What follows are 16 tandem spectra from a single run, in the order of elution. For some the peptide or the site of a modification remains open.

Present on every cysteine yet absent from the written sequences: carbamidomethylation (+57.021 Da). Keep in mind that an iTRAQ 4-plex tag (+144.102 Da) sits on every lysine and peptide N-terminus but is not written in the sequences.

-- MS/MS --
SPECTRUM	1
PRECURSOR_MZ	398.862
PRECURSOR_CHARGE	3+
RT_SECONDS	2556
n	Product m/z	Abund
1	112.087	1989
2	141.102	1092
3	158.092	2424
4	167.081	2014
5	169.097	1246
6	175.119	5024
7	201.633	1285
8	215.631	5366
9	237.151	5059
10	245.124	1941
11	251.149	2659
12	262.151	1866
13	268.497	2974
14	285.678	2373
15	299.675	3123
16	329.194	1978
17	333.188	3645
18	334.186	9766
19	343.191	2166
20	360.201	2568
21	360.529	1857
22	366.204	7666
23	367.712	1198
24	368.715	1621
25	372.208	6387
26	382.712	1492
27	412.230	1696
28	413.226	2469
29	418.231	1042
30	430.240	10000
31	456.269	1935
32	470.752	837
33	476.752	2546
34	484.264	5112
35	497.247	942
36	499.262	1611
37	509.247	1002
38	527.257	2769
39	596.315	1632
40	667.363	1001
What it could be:
1. ERAPS(ph)PASR - 99%
Ions assigned: 175.119 is y1 | 262.151 is y2 | 333.188 is y3 | 430.240 is y4 | 215.631 is b2(2+) | 251.149 is b3(2+) | 299.675 is b4(2+) | 158.092 is y1-17 | 245.124 is y2-17 | 412.230 is y4-18 | 499.262 is y5-98 | 596.315 is y6-98 | 413.226 is b2-17 | 484.264 is b3-17 | 667.363 is b5-98 | 334.186 is b5-98(2+) | 382.712 is b6-98(2+) | 418.231 is b7-98(2+) | 366.204 is prec-98(3+) | 141.102 is int AP-28 | 169.097 is int AP | 112.087 is immonium R-17

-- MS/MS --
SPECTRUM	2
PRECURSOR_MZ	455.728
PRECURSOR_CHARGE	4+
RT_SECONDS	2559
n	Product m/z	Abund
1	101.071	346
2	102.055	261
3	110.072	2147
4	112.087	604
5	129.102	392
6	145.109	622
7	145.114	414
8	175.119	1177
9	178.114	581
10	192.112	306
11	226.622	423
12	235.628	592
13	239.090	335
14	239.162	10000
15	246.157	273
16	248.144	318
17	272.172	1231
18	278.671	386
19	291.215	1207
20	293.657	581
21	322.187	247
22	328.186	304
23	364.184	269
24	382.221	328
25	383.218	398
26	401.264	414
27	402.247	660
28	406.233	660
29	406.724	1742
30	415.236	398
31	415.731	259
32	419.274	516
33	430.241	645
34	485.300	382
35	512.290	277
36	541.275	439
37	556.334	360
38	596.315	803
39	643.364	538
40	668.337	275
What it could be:
1. THSAGTS(ph)PTISHQK - 85%
2. THSAGTSPT(ph)ISHQK - 10%
Ions assigned, assuming the first: 291.215 is y1 | 419.274 is y2 | 556.334 is y3 | 278.671 is y3(2+) | 643.364 is y4 | 322.187 is y4(2+) | 246.157 is b1 | 383.218 is b2 | 192.112 is b2(2+) | 235.628 is b3(2+) | 401.264 is y2-18 | 402.247 is y2-17 | 512.290 is y8-98(2+) | 226.622 is b3-18(2+) | 101.071 is immonium Q | 110.072 is immonium H | 145.109 is whole tag

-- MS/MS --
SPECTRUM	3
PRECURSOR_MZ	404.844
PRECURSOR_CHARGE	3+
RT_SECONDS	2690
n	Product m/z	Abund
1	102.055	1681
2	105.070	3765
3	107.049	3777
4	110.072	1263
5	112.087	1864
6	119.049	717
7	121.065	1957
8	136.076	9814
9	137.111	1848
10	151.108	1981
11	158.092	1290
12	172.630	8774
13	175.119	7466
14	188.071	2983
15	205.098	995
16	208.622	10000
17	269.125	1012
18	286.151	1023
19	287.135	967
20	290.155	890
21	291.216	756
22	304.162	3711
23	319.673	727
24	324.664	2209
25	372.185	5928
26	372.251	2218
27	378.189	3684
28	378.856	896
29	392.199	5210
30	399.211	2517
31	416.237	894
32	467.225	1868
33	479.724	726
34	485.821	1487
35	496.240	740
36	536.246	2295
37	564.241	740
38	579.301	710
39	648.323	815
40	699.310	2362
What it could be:
1. RDYS(ph)YER - 99%
Ions assigned: 175.119 is y1 | 304.162 is y2 | 467.225 is y3 | 151.108 is b1(2+) | 416.237 is b2 | 208.622 is b2(2+) | 579.301 is b3 | 290.155 is b3(2+) | 158.092 is y1-17 | 286.151 is y2-18 | 287.135 is y2-17 | 536.246 is y4-98 | 699.310 is y5-98 | 399.211 is b2-17 | 648.323 is b4-98 | 324.664 is b4-98(2+) | 372.185 is prec-98(3+) | 102.055 is immonium E | 112.087 is immonium R-17 | 136.076 is immonium Y

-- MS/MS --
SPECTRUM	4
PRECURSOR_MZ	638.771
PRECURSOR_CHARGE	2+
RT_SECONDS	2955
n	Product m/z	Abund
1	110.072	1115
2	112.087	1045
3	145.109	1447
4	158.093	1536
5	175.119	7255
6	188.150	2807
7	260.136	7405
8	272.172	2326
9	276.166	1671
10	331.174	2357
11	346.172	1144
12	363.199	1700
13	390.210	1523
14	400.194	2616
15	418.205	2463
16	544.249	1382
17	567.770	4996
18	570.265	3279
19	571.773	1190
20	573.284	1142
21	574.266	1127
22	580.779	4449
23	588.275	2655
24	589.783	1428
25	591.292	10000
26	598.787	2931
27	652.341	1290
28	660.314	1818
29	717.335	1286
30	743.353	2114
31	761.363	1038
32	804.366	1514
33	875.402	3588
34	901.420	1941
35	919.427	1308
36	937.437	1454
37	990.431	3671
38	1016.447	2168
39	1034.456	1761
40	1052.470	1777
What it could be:
1. DASTS(ph)PMSTR - 95%
Ions assigned: 175.119 is y1 | 276.166 is y2 | 363.199 is y3 | 591.292 is y5 | 260.136 is b1 | 331.174 is b2 | 418.205 is b3 | 158.093 is y1-17 | 346.172 is y3-17 | 573.284 is y5-18 | 574.266 is y5-17 | 660.314 is y6-98 | 761.363 is y7-98 | 919.427 is y9-98 | 400.194 is b3-18 | 588.275 is b5-98 | 390.210 is a3 | 589.783 is prec-98(2+) | 112.087 is immonium R-17 | 145.109 is whole tag

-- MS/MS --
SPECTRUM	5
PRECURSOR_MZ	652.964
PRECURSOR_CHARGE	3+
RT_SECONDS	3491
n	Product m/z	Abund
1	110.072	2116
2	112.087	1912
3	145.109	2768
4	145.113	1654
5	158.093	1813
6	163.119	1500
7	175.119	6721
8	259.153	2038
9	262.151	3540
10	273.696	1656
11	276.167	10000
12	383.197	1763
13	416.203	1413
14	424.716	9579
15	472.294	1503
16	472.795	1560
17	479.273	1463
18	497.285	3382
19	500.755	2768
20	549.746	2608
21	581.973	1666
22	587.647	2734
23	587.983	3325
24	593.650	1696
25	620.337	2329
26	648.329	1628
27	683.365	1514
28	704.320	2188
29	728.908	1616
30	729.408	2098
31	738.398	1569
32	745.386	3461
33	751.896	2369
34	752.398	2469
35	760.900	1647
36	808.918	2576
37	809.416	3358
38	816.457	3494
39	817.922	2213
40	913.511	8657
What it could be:
1. NHS(ph)GSRT(ph)PPVALSSSR - 50%
2. NHSGS(ph)RT(ph)PPVALSSSR - 30%
3. something unlisted - 20%
Ions assigned, assuming the first: 175.119 is y1 | 262.151 is y2 | 620.337 is y6 | 816.457 is y8 | 913.511 is y9 | 259.153 is b1 | 158.093 is y1-17 | 383.197 is b6-98(2+) | 110.072 is immonium H | 112.087 is immonium R-17 | 145.109 is whole tag

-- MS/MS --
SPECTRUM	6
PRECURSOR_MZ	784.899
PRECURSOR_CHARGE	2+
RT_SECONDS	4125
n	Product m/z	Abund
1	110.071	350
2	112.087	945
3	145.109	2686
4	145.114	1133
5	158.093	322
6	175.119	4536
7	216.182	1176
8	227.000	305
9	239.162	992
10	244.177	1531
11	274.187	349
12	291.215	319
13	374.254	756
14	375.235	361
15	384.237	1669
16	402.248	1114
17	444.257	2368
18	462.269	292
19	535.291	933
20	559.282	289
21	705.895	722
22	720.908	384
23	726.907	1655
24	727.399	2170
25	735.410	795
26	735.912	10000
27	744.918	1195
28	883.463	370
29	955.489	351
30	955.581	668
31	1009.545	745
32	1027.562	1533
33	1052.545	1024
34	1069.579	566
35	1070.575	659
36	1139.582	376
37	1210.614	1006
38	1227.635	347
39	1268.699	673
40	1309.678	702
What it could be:
1. VASPSGLRDS(ph)TVR - 70%
2. VASPS(ph)GLRDSTVR - 20%
Ions assigned, assuming the first: 175.119 is y1 | 274.187 is y2 | 375.235 is y3 | 244.177 is b1 | 402.248 is b3 | 1027.562 is b9 | 158.093 is y1-17 | 444.257 is y4-98 | 559.282 is y5-98 | 1069.579 is y10-98 | 535.291 is y10-98(2+) | 1227.635 is y12-98 | 384.237 is b3-18 | 1009.545 is b9-18 | 216.182 is a1 | 374.254 is a3 | 735.912 is prec-98(2+) | 112.087 is immonium R-17 | 145.109 is whole tag | 1070.575 is y10-98 iso1

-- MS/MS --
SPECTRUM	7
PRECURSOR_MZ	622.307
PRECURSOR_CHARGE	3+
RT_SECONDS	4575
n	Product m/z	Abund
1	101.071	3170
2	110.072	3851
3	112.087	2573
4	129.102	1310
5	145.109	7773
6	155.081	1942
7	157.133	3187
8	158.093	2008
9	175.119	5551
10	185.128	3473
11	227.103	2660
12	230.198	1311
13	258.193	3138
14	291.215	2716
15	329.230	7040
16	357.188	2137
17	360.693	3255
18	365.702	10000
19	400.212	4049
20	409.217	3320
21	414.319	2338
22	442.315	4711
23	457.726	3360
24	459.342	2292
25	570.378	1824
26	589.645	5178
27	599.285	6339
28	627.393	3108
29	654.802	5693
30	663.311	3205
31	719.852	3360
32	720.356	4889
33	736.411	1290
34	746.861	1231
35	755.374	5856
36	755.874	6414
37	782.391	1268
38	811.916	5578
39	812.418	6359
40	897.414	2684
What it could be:
1. LAIQGPEDS(ph)PSRQSR - 95%
Ions assigned: 175.119 is y1 | 365.702 is y6(2+) | 258.193 is b1 | 329.230 is b2 | 442.315 is b3 | 570.378 is b4 | 627.393 is b5 | 158.093 is y1-17 | 357.188 is y6-17(2+) | 400.212 is y7-98(2+) | 457.726 is y8-98(2+) | 599.285 is y11-98(2+) | 663.311 is y12-98(2+) | 719.852 is y13-98(2+) | 755.374 is y14-98(2+) | 230.198 is a1 | 414.319 is a3 | 589.645 is prec-98(3+) | 155.081 is int GP | 157.133 is int AI-28 | 185.128 is int AI | 227.103 is int PE | 101.071 is immonium Q | 112.087 is immonium R-17 | 145.109 is whole tag | 720.356 is y13-98(2+) iso1 | 755.874 is y14-98(2+) iso1

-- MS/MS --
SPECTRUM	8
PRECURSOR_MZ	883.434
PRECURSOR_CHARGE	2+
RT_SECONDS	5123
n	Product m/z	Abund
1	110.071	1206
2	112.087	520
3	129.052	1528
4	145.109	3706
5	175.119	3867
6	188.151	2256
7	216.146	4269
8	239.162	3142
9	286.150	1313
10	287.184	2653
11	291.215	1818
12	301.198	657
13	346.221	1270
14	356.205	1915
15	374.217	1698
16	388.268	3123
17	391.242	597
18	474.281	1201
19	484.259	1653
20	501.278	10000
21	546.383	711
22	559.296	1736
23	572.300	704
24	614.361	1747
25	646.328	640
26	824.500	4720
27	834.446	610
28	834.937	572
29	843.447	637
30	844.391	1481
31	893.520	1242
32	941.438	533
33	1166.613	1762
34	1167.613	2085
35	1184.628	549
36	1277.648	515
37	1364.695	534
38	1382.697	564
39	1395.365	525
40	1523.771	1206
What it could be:
1. AASQGSES(ph)PLLPTQR - 99%
Ions assigned: 175.119 is y1 | 501.278 is y4 | 614.361 is y5 | 824.500 is y7 | 216.146 is b1 | 287.184 is b2 | 374.217 is b3 | 559.296 is b5 | 646.328 is b6 | 286.150 is y2-17 | 893.520 is y8-98 | 1166.613 is y11-98 | 356.205 is b3-18 | 484.259 is b4-18 | 844.391 is b8-98 | 941.438 is b9-98 | 1167.613 is b11-98 | 188.151 is a1 | 346.221 is a3 | 834.446 is prec-98(2+) | 112.087 is immonium R-17 | 145.109 is whole tag

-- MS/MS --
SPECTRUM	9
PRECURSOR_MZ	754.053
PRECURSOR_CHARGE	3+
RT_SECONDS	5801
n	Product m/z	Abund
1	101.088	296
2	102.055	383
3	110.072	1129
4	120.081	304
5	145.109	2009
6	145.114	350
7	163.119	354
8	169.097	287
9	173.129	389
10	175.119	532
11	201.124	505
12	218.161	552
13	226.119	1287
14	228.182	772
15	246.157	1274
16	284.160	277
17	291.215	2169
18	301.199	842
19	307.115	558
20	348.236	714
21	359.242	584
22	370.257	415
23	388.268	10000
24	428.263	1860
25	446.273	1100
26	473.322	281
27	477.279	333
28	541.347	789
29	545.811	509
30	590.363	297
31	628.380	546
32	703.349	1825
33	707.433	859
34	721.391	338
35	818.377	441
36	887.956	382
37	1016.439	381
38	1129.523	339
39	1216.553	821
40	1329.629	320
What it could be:
1. TLSIS(ph)LSEDGGGGKSDPK - 55%
2. TLS(ph)ISLSEDGGGGKSDPK - 20%
3. TLSISLS(ph)EDGGGGKSDPK - 15%
4. something unlisted - 10%
Ions assigned, assuming the first: 291.215 is y1 | 388.268 is y2 | 545.811 is y9(2+) | 246.157 is b1 | 359.242 is b2 | 446.273 is b3 | 370.257 is y2-18 | 428.263 is b3-18 | 541.347 is b4-18 | 628.380 is b5-98 | 887.956 is b16-98(2+) | 218.161 is a1 | 721.391 is prec-98(3+) | 173.129 is int LS-28 | 201.124 is int LS | 102.055 is immonium E | 145.109 is whole tag

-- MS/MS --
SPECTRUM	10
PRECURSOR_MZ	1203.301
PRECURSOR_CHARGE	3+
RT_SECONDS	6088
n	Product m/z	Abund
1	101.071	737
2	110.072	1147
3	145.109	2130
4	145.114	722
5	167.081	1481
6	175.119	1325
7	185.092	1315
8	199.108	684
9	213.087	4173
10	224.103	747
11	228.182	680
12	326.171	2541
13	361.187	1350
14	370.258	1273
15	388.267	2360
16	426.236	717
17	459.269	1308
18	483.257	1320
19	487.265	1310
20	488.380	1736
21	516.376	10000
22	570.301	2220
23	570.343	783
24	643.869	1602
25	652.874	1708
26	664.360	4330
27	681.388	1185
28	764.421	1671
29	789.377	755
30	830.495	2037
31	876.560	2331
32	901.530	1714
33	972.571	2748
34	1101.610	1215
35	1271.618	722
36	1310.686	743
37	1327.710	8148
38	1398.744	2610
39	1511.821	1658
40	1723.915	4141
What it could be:
1. VKPPPS(ph)PTTEGPSLQPDLAPEEAAGTQRPK - 75%
2. VKPPPSPTT(ph)EGPSLQPDLAPEEAAGTQRPK - 5%
3. VKPPPSPT(ph)TEGPSLQPDLAPEEAAGTQRPK - 5%
Ions assigned, assuming the first: 388.267 is y2 | 830.495 is y6 | 901.530 is y7 | 972.571 is y8 | 1101.610 is y9 | 1327.710 is y11 | 664.360 is y11(2+) | 1398.744 is y12 | 1511.821 is y13 | 1723.915 is y15 | 516.376 is b2 | 370.258 is y2-18 | 1310.686 is y11-17 | 876.560 is b6-98 | 652.874 is b10-98(2+) | 681.388 is b11-98(2+) | 488.380 is a2 | 167.081 is int PS-18 | 185.092 is int PS | 199.108 is int PT | 213.087 is int PD | 326.171 is int PDL | 426.236 is int PSLQ | 101.071 is immonium Q | 145.109 is whole tag

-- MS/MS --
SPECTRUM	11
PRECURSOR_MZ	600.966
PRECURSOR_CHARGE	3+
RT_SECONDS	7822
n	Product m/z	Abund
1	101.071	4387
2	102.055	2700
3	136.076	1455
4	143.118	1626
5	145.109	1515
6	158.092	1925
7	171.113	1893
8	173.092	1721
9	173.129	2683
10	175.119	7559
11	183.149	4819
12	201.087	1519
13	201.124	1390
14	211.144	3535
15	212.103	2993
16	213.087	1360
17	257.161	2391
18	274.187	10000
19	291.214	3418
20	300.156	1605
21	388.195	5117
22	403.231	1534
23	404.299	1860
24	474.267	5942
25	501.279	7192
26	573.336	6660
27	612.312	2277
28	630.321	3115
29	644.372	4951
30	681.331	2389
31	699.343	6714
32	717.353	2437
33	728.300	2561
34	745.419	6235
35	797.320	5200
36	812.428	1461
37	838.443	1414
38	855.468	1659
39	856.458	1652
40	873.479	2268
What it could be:
1. SSS(ph)LESLQTAVAEVR - 50%
2. SS(ph)SLESLQTAVAEVR - 40%
3. S(ph)SSLESLQTAVAEVR - 5%
Ions assigned, assuming the first: 175.119 is y1 | 274.187 is y2 | 403.231 is y3 | 474.267 is y4 | 573.336 is y5 | 644.372 is y6 | 745.419 is y7 | 873.479 is y8 | 728.300 is b5 | 158.092 is y1-17 | 257.161 is y2-17 | 855.468 is y8-18 | 856.458 is y8-17 | 388.195 is b3-98 | 501.279 is b4-98 | 630.321 is b5-98 | 717.353 is b6-98 | 797.320 is b6-18 | 143.118 is int AV-28 | 171.113 is int AV | 173.092 is int TA | 173.129 is int SL-28 | 201.087 is int AE | 201.124 is int SL | 300.156 is int VAE | 101.071 is immonium Q | 102.055 is immonium E | 145.109 is whole tag

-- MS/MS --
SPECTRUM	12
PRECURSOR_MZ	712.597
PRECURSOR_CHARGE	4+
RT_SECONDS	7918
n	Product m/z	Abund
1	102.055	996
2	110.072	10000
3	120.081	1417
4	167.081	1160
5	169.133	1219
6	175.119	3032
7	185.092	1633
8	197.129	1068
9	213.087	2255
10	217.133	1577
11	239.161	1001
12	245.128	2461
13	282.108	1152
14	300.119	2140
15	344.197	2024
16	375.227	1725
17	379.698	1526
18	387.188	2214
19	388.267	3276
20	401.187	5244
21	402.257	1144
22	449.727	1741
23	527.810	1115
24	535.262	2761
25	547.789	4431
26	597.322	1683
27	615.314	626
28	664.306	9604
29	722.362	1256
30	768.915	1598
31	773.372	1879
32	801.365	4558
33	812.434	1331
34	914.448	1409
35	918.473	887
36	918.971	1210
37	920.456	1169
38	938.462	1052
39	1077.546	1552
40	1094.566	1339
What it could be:
1. FNEEHIPDSPFVVPVAS(ph)PSGDARR - 95%
Ions assigned: 175.119 is y1 | 402.257 is y3 | 379.698 is y7(2+) | 535.262 is b3 | 664.306 is b4 | 801.365 is b5 | 401.187 is b5(2+) | 914.448 is b6 | 449.727 is y9-98(2+) | 1094.566 is y11-98 | 547.789 is y11-98(2+) | 597.322 is y12-98(2+) | 768.915 is y15-98(2+) | 812.434 is y16-98(2+) | 918.473 is y18-98(2+) | 773.372 is a5 | 167.081 is int SP-18 | 169.133 is int VP-28 | 185.092 is int SP | 197.129 is int VP | 213.087 is int PD | 217.133 is int PF-28 | 245.128 is int PF | 282.108 is int PDS-18 | 300.119 is int PDS | 344.197 is int PFV | 102.055 is immonium E | 110.072 is immonium H | 120.081 is immonium F | 918.971 is y18-98(2+) iso1

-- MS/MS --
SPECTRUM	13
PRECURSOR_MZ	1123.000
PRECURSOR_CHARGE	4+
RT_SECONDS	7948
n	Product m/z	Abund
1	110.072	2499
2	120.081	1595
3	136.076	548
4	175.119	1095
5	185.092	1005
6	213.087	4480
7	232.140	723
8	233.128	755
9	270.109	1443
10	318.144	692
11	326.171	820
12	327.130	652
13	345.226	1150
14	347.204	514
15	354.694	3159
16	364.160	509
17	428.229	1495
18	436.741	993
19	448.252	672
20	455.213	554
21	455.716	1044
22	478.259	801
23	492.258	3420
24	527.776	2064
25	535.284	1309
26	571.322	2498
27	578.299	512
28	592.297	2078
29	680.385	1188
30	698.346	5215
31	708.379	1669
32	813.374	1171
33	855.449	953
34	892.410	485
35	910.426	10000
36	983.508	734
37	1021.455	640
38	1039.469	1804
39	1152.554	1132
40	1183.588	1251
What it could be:
1. SLPEHFQAEPYGLEDDTRS(ph)LAADDEGGPDLEPDYSTATR - 50%
2. SLPEHFQAEPYGLEDDT(ph)RSLAADDEGGPDLEPDYSTATR - 30%
3. SLPEHFQAEPY(ph)GLEDDTRSLAADDEGGPDLEPDYSTATR - 10%
Ions assigned, assuming the first: 175.119 is y1 | 347.204 is y3 | 448.252 is y4 | 535.284 is y5 | 698.346 is y6 | 813.374 is y7 | 910.426 is y8 | 455.716 is y8(2+) | 1039.469 is y9 | 1152.554 is y10 | 232.140 is b1 | 345.226 is b2 | 571.322 is b4 | 708.379 is b5 | 354.694 is b5(2+) | 855.449 is b6 | 428.229 is b6(2+) | 983.508 is b7 | 492.258 is b7(2+) | 527.776 is b8(2+) | 1183.588 is b9 | 592.297 is b9(2+) | 892.410 is y8-18 | 1021.455 is y9-18 | 680.385 is a5 | 185.092 is int PD-28 | 213.087 is int PD | 270.109 is int GPD | 318.144 is int PYG | 326.171 is int PDL | 327.130 is int GGPD | 364.160 is int PEH | 455.213 is int PDLE | 110.072 is immonium H | 120.081 is immonium F | 136.076 is immonium Y

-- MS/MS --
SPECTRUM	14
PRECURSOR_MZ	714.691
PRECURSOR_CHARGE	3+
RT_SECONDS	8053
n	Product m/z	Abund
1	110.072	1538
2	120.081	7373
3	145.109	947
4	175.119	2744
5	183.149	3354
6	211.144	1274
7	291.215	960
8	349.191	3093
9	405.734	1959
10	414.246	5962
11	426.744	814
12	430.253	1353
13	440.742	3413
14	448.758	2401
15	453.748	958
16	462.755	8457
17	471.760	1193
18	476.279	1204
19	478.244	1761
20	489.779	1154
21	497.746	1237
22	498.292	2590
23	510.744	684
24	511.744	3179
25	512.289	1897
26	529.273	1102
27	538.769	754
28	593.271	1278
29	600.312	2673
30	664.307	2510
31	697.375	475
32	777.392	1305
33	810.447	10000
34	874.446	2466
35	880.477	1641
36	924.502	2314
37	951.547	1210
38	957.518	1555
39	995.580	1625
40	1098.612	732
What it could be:
1. ERPTS(ph)LNVFPLADGM(ox)VR - 75%
2. ERPT(ph)SLNVFPLADGM(ox)VR - 25%
Ions assigned, assuming the first: 175.119 is y1 | 478.244 is y4 | 593.271 is y5 | 664.307 is y6 | 777.392 is y7 | 874.446 is y8 | 430.253 is b2 | 511.744 is b7(2+) | 414.246 is y4-64 | 529.273 is y5-64 | 600.312 is y6-64 | 810.447 is y8-64 | 957.518 is y9-64 | 697.375 is b5-98 | 349.191 is b5-98(2+) | 405.734 is b6-98(2+) | 924.502 is b7-98 | 462.755 is b7-98(2+) | 512.289 is b8-98(2+) | 183.149 is int PL-28 | 211.144 is int PL | 120.081 is immonium F | 145.109 is whole tag

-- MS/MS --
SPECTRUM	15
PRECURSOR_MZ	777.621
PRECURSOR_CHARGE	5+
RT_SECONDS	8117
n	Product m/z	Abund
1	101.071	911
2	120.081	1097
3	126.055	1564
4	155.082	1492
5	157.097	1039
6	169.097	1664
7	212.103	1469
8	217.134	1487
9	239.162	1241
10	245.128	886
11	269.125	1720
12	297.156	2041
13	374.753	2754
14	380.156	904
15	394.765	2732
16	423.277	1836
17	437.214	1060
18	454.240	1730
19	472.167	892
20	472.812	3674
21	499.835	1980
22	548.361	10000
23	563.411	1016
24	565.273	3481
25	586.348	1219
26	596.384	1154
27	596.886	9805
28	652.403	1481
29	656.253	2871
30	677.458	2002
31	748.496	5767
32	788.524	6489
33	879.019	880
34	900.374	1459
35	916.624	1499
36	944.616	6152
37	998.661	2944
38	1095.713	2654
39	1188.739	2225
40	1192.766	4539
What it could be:
1. KLFAPVPFPSGSTEDVS(ph)PGGGPAQPPPLPQKK - 50%
2. KLFAPVPFPS(ph)GSTEDVSPGGGPAQPPPLPQKK - 15%
3. KLFAPVPFPSGS(ph)TEDVSPGGGPAQPPPLPQKK - 15%
4. KLFAPVPFPSGST(ph)EDVSPGGGPAQPPPLPQKK - 10%
Ions assigned, assuming the first: 563.411 is y2 | 788.524 is y4 | 394.765 is y4(2+) | 998.661 is y6 | 499.835 is y6(2+) | 1095.713 is y7 | 548.361 is y7(2+) | 1192.766 is y8 | 596.886 is y8(2+) | 879.019 is y15(2+) | 586.348 is y15(3+) | 677.458 is b3 | 748.496 is b4 | 374.753 is b4(2+) | 423.277 is b5(2+) | 944.616 is b6 | 472.812 is b6(2+) | 1188.739 is b8 | 652.403 is y9-17(2+) | 916.624 is a6 | 155.082 is int PG | 169.097 is int AP | 212.103 is int PGG | 217.134 is int PF-28 | 245.128 is int PF | 269.125 is int PGGG | 297.156 is int PAQ | 437.214 is int PGGGPA | 101.071 is immonium Q | 120.081 is immonium F

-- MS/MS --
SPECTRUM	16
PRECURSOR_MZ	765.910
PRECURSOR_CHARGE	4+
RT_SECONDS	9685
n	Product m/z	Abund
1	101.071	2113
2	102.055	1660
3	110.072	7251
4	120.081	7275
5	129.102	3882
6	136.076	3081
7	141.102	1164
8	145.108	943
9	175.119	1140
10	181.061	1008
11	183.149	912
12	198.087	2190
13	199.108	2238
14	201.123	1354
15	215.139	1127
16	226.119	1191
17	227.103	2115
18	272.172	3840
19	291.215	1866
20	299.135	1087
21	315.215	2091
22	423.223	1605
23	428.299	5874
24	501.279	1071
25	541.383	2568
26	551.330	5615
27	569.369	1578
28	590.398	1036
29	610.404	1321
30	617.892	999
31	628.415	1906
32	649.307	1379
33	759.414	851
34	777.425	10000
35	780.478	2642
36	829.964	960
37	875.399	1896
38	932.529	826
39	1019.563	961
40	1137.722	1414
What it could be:
1. GILISPAKS(ph)PPIDLTQSVPEPLS(ph)PR - 80%
2. GILIS(ph)PAKSPPIDLTQSVPEPLS(ph)PR - 10%
Ions assigned, assuming the first: 175.119 is y1 | 272.172 is y2 | 649.307 is y5 | 875.399 is y7 | 315.215 is b2 | 428.299 is b3 | 541.383 is b4 | 628.415 is b5 | 551.330 is y5-98 | 777.425 is y7-98 | 610.404 is b5-18 | 1137.722 is b9-98 | 569.369 is b9-98(2+) | 617.892 is b10-98(2+) | 780.478 is b13-98(2+) | 199.108 is int PE-28 | 201.123 is int IS | 215.139 is int LT | 227.103 is int PE | 423.223 is int PPID | 101.071 is immonium Q | 102.055 is immonium E | 145.108 is whole tag

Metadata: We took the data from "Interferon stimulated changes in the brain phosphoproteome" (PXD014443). This sample is of Mus musculus origin. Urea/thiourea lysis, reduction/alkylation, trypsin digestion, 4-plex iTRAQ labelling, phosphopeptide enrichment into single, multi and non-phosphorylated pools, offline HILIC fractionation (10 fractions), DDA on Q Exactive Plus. Conditions of this sample: material: primary astrocytes; extract: singly phosphorylated peptides; fraction: 2. Peptides were produced with trypsin as the protease.